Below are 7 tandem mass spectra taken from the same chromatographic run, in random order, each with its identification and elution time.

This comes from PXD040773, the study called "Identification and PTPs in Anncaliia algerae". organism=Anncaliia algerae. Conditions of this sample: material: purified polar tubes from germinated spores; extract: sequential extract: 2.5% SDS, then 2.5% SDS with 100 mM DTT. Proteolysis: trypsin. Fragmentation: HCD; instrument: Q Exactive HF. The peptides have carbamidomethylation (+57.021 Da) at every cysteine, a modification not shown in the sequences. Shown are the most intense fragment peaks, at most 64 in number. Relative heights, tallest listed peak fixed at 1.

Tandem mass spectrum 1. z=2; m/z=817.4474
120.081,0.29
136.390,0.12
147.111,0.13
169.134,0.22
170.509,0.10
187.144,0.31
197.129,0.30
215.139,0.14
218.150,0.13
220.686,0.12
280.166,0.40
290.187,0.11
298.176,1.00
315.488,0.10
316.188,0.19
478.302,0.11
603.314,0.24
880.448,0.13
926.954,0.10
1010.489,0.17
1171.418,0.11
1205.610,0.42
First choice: ITTLPVECELFLAK
How sure: almost certain, 99%
Labelled peaks: b3-H2O 298.176 | y10 1205.610 | a2 187.144 | b2-H2O 197.129 | immonium F 120.081 | y10²⁺ 603.314 | b3 316.188 | b2 215.139 | y2 218.150 | y7 880.448 | y1 147.111 | y4 478.302
Retention time: 35.8 min

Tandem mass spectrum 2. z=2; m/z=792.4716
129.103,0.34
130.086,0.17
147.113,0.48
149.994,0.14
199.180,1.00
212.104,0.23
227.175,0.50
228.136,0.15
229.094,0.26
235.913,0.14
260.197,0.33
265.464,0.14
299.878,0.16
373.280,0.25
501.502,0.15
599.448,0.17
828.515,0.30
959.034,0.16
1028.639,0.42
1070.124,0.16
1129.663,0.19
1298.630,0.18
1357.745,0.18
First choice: ILNNTSINDLLIIK
How sure: almost certain, 99%
Labelled peaks: a2 199.180 | b2 227.175 | y1 147.113 | y9 1028.639 | y1-H2O 129.103 | y2 260.197 | y7 828.515 | int(NN) 229.094 | y3 373.280 | y5 599.448 | y1-NH3 130.086 | int(LN) 228.136
Retention time: 36.7 min

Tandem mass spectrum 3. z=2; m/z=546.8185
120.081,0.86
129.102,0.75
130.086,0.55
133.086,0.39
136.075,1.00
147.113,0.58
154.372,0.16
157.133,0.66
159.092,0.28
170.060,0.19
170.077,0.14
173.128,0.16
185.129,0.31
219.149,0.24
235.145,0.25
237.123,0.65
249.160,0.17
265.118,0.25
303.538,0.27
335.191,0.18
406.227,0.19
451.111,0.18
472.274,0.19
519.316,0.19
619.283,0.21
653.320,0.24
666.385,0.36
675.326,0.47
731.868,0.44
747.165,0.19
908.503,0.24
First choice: ALLEFIASTK
How sure: almost certain, 99%
Labelled peaks: immonium F 120.081 | y1-H2O 129.102 | a2 157.133 | y1 147.113 | y1-NH3 130.086 | y6 666.385 | b2 185.129 | y8 908.503 | y5 519.316 | y4 406.227 | y3 335.191
Retention time: 32.0 min

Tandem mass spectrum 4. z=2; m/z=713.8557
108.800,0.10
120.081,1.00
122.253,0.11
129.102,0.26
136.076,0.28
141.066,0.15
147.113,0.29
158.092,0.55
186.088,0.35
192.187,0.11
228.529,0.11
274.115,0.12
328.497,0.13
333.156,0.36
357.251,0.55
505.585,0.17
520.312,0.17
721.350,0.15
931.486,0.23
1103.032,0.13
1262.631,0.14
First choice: NAFYTFYYPIK
How sure: almost certain, 99%
Labelled peaks: immonium F 120.081 | y3 357.251 | a2 158.092 | b3 333.156 | b2 186.088 | y1 147.113 | immonium Y 136.076 | y1-H2O 129.102 | y7 931.486 | y4 520.312
Retention time: 33.2 min

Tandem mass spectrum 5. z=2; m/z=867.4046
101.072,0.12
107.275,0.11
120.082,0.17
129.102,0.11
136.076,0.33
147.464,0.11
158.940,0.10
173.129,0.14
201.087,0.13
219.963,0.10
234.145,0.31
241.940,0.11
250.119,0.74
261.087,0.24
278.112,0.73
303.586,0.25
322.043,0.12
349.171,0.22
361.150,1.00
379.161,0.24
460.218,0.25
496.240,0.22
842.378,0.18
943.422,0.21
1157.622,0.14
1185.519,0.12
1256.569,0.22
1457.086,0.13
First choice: NYTVAELTSQMFDSK
How sure: almost certain, 99%
Labelled peaks: b3-H2O 361.150 | a2 250.119 | b2 278.112 | immonium Y 136.076 | y2 234.145 | b4-H2O 460.218 | b2-NH3 261.087 | b3 379.161 | y4 496.240 | y11 1256.569 | y3 349.171 | y8 943.422 | y7 842.378 | immonium F 120.082 | int(AE) 201.087 | immonium Q 101.072 | y1-H2O 129.102
Retention time: 35.8 min

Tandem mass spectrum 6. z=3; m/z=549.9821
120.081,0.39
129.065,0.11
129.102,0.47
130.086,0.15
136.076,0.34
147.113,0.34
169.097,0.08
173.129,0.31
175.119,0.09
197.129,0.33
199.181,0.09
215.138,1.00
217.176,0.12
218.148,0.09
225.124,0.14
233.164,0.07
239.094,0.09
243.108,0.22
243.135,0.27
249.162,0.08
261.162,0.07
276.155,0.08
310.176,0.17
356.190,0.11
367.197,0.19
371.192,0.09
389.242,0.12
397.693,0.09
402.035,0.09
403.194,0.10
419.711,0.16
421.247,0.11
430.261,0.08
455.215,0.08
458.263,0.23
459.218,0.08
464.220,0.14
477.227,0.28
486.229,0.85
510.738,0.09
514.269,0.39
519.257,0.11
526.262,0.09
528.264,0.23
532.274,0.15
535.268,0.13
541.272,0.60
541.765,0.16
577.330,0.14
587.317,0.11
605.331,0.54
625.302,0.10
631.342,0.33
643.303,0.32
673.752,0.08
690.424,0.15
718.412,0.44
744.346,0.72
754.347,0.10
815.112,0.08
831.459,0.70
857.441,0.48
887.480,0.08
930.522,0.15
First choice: KSEIFIVSINQLEK
How sure: almost certain, 99%
Labelled peaks: y7 831.459 | b5 605.331 | y1-H2O 129.102 | b6 718.412 | immonium F 120.081 | y1 147.113 | y5 631.342 | b4 458.263 | a6 690.424 | y8 930.522 | y1-NH3 130.086 | y3 389.242 | b5-H2O 587.317 | int(QLE) 371.192 | b8-NH3 887.480 | y2 276.155
Retention time: 29.0 min

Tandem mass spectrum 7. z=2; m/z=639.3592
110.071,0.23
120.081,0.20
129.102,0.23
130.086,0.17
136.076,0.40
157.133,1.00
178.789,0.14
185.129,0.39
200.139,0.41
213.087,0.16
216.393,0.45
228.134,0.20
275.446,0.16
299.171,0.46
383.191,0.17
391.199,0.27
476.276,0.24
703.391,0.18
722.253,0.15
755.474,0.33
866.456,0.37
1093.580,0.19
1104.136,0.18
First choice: AINIYNLLESK
How sure: almost certain, 99%
Labelled peaks: a2 157.133 | b3 299.171 | int(IN-CO) 200.139 | immonium Y 136.076 | b2 185.129 | y7 866.456 | int(NIY) 391.199 | y4 476.276 | y1-H2O 129.102 | int(IN) 228.134 | y9 1093.580 | y6 703.391 | y1-NH3 130.086
Retention time: 35.0 min